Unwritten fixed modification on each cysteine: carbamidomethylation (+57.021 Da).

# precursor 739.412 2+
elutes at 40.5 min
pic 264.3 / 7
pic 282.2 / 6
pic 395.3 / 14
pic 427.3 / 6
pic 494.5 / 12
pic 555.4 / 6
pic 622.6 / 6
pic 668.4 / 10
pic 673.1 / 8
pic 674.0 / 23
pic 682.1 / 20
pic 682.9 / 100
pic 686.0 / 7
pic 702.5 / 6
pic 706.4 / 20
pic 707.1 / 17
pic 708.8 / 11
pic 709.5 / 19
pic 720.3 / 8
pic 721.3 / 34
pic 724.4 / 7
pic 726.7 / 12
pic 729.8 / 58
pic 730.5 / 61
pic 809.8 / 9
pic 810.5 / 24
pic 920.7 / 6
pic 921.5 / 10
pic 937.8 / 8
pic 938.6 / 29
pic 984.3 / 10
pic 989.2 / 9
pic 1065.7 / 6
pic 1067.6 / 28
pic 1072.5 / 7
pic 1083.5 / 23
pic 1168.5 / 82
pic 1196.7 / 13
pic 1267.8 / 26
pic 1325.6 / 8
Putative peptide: IPVTEQTSQVIEK[Label:13C(6)] (0.99)
Calculated mass: 1476.8131 Da
Matched intensity: 64%
Protein: Endoplasmic reticulum junction formation protein lunapark (Lnpk, Q7TQ95)
Protein positions: 366-378
Measured neutral mass: 1476.809 Da
Residues the ladder does not order: none
Fragment annotation: 264.3 is y2-H2O; 395.3 is y3; 494.5 is y4; 622.6 is y5; 668.4 is b6; 674.0 is y12-H2O 2+; 682.9 is y12 2+; 709.5 is y6; 730.5 is parent-H2O 2+; 810.5 is y7; 921.5 is y8-NH3; 938.6 is y8; 1065.7 is b10-H2O; 1067.6 is y9; 1083.5 is b10; 1168.5 is y10; 1196.7 is b11; 1267.8 is y11; 1325.6 is b12

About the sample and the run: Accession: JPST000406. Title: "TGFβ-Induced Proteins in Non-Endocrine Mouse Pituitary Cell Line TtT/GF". The sample analysed here came from Mus musculus. Conditions of this sample: strain: TtT/GF; material: cultured cells; silac mix: vehicle (light) and SB431542 TGFβ receptor I inhibitor (heavy); fraction: fraction 4. Peptides were generated by digestion with trypsin. Data acquired on LTQ Orbitrap. Expect fragment mass errors of up to 0.5 m/z.